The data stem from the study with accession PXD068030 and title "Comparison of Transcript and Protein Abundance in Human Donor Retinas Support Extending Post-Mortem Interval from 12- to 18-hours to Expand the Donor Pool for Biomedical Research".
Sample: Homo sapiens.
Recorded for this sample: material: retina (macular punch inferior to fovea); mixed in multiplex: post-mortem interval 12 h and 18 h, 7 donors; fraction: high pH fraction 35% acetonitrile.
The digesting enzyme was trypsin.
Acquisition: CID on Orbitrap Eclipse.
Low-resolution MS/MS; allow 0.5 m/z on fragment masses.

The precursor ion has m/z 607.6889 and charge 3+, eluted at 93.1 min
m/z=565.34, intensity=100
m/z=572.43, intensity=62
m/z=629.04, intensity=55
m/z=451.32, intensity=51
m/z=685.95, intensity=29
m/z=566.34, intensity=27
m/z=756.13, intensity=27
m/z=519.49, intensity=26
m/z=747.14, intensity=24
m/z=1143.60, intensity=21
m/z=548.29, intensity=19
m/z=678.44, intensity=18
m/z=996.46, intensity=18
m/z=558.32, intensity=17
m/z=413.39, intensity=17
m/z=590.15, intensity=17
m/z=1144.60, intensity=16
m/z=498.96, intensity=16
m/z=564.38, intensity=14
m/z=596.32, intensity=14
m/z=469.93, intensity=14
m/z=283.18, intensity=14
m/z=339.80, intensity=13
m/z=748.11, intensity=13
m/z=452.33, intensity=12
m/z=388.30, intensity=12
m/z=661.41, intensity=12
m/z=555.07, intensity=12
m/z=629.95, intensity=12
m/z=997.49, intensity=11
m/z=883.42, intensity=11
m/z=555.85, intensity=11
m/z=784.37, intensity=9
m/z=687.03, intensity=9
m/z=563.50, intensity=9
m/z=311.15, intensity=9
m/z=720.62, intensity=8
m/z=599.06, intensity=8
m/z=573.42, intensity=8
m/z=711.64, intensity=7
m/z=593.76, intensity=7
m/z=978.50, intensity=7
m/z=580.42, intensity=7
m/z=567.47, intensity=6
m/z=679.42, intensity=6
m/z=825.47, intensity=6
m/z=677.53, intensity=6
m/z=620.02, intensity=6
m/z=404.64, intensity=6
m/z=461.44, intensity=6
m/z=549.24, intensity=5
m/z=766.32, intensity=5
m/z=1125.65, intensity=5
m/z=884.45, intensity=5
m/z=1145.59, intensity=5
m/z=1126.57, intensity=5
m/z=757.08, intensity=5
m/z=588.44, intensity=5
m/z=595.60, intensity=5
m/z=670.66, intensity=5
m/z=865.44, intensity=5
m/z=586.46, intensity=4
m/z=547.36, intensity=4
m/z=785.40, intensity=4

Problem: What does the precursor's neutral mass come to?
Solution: By the relation M = (m/z − 1.00728) × 3, M is 1820.045 Da.

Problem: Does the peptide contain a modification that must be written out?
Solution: Yep: a TMTpro tag on K13.

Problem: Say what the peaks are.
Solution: 451.32 y1, 565.34 y2, 678.44 y3, 339.80 y3²⁺, 825.47 y4, 413.39 y4²⁺, 469.93 y5²⁺, 519.49 y6²⁺, 720.62 y10²⁺, 756.13 y11²⁺, 311.15 b2, 784.37 b7, 883.42 b8, 996.46 b9, 498.96 b9²⁺, 1143.60 b10, 572.43 b10²⁺, 629.04 b11²⁺, 685.95 b12²⁺, 547.36 y2-H2O, 548.29 y2-NH3, 747.14 y11-H2O²⁺, 766.32 b7-H2O, 865.44 b8-H2O, 978.50 b9-H2O, 1125.65 b10-H2O, 563.50 b10-H2O²⁺, 283.18 a2 or y2²⁺, 452.33 y1 isotope, 549.24 y2-NH3 isotope, 566.34 y2 isotope, 679.42 y3 isotope, 785.40 b7 isotope, 884.45 b8 isotope, 997.49 b9 isotope, 1144.60 b10 isotope

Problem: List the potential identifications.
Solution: YFATTSIVLFLNK(tmtpro)
Confidence: confident, 99%

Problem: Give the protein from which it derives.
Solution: Guanine nucleotide-binding protein G(t) subunit alpha-1 (GNAT1, P11488), residues 254 to 266.

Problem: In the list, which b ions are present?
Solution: b2, b7, b8, b9, b10, b11 and b12.